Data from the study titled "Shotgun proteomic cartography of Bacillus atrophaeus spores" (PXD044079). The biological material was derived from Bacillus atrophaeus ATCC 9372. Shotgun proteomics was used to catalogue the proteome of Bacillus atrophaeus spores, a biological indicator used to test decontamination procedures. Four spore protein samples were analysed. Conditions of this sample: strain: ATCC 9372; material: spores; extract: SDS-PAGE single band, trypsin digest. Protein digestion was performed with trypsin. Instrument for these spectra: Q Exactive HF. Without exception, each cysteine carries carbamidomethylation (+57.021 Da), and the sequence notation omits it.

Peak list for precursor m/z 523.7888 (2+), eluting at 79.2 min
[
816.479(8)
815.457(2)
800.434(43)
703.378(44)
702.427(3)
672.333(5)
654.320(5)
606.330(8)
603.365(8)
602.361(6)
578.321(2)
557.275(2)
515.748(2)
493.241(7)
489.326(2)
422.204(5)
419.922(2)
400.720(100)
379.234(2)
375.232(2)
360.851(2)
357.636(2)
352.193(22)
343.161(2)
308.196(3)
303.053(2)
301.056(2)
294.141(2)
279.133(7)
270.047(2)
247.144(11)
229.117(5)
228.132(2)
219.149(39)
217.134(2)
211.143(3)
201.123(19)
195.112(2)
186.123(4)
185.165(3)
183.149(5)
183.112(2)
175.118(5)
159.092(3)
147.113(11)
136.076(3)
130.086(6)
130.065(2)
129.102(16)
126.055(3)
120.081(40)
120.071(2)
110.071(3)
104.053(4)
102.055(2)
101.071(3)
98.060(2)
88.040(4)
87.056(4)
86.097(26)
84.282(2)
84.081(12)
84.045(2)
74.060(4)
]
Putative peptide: VFPPLASGMK
Confidence: 0.99
Next best: n/a
Modified residues: none
Protein match: Probable cytosol aminopeptidase (pepA, A0ABN3ZFQ5)
Species: Bacillus atrophaeus
Neutral mass: 1045.563 Da
Peaks accounted for:
  400.72 y8++
  703.38 y7
  800.43 y8
  120.08 imm. F
  219.15 a2
  86.10 imm. L/I
  352.19 y7++
  129.10 y1-H2O
  84.08 imm. K-NH3
  247.14 b2
  147.11 y1
  606.33 y6
  493.24 y5
  130.09 y1-NH3
  422.20 y4
  183.15 internal PL-CO
  104.05 imm. M
  308.20 internal PPL
  211.14 internal PL
  195.11 internal PP
  557.28 internal PLASGM
  379.23 internal PPLA